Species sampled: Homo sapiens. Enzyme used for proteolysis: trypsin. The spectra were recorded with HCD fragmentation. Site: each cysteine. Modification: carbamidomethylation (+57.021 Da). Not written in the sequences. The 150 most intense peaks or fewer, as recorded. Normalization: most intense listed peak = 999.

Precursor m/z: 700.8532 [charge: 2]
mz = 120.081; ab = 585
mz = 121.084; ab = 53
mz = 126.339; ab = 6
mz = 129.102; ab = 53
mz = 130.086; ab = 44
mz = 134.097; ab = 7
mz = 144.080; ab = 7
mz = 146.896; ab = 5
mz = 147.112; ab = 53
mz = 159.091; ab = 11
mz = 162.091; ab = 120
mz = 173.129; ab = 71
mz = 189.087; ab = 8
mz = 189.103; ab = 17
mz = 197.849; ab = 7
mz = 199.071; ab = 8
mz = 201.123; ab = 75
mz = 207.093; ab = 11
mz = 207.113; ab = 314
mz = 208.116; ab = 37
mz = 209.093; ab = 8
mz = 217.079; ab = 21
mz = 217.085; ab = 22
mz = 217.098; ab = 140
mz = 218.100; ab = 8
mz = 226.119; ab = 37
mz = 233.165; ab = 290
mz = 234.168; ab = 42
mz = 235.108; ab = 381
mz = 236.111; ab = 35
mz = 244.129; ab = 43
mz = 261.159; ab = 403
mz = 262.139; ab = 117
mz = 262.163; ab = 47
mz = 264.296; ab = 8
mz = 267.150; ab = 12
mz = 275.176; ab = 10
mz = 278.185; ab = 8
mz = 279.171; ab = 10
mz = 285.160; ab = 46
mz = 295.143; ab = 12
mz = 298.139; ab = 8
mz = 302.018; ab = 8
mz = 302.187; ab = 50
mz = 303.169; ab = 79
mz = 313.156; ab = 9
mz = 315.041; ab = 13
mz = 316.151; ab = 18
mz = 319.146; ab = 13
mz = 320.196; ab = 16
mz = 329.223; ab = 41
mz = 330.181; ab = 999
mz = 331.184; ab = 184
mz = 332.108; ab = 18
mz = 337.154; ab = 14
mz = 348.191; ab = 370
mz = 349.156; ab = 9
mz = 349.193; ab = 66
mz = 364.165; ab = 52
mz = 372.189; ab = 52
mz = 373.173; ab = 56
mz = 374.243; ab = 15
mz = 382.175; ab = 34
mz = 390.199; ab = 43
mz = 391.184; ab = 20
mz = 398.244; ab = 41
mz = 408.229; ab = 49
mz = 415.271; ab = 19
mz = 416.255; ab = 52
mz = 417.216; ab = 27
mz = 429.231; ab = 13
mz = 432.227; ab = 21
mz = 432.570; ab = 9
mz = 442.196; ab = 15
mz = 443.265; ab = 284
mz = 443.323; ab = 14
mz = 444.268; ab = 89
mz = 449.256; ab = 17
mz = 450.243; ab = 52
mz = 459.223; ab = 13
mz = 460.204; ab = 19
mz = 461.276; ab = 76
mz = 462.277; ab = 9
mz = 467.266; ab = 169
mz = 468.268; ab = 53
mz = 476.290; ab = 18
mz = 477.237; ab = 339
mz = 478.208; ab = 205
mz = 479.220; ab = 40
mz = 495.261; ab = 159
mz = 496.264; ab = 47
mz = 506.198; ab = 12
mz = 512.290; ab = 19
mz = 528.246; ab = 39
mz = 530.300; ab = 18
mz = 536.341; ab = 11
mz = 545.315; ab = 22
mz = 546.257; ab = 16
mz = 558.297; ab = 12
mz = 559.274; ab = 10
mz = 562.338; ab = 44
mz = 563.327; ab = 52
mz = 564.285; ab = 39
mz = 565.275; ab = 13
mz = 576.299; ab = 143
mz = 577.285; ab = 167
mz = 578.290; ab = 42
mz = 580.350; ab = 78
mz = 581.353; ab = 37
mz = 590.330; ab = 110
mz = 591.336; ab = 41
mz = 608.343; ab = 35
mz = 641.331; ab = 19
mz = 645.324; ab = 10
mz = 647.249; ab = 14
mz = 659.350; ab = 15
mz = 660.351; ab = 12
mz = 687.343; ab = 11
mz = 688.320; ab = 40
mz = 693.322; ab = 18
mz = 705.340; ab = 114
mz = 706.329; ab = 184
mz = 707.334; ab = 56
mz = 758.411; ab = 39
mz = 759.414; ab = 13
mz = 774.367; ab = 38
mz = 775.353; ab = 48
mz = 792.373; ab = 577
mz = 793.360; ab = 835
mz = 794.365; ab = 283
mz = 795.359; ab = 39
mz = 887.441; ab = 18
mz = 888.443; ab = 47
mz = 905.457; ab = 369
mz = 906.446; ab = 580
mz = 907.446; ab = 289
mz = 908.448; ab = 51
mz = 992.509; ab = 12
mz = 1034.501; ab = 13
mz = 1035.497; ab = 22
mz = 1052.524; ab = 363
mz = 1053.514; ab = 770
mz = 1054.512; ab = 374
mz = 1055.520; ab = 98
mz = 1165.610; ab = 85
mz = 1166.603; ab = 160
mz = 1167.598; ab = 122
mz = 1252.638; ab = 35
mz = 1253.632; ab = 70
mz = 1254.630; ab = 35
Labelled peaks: [(147.11, "y1 +K"), (262.14, "y2 +N(deam)"), (391.18, "y3 +E"), (478.21, "y4 +S"), (577.29, "y5 +V"), (706.33, "y6 +E"), (793.36, "y7 +S"), (906.45, "y8 +L"), (1053.51, "y9 +F"), (1166.60, "y10 +I"), (1253.63, "y11 +S"), (235.11, "b2 +FS"), (348.19, "b3 +I"), (495.26, "b4 +F"), (608.34, "b5 +L"), (129.10, "y1-18"), (130.09, "y1-17"), (244.13, "y2-18"), (373.17, "y3-18"), (460.20, "y4-18"), (559.27, "y5-18"), (688.32, "y6-18"), (775.35, "y7-18"), (888.44, "y8-18"), (1035.50, "y9-18"), (217.10, "b2-18"), (330.18, "b3-18"), (590.33, "b5-18"), (992.51, "b9-18"), (207.11, "a2"), (320.20, "a3"), (467.27, "a4"), (580.35, "a5"), (173.13, "int(SI-28)"), (201.12, "int(SI)"), (233.17, "int(IF-28)"), (261.16, "int(IF)"), (298.14, "int(SEV-18)"), (316.15, "int(SEV)"), (332.11, "int(SEN(deam))"), (374.24, "int(IFL)"), (461.28, "int(SIFL)"), (477.24, "int(FLSE)"), (120.08, "imm F"), (121.08, "imm F M+1"), (208.12, "a2 M+1"), (218.10, "b2-18 M+1"), (234.17, "int(IF-28) M+1"), (236.11, "b2 M+1"), (262.16, "int(IF) M+1"), (331.18, "b3-18 M+1"), (349.19, "b3 M+1"), (462.28, "int(SIFL) M+1"), (468.27, "a4 M+1"), (496.26, "b4 M+1"), (578.29, "y5 M+1"), (581.35, "a5 M+1"), (591.34, "b5-18 M+1"), (707.33, "y6 M+1"), (794.37, "y7 M+1"), (907.45, "y8 M+1"), (908.45, "y8 M+2"), (1054.51, "y9 M+1"), (1055.52, "y9 M+2"), (1167.60, "y10 M+1"), (1254.63, "y11 M+1")]
Putative IDs: {"FSIFLSEVSEN(deam)K": 0.50, "FSIFLSEVSENK picked at isotope +1": 0.50}
Either deamidation, or the instrument picked a heavier isotope.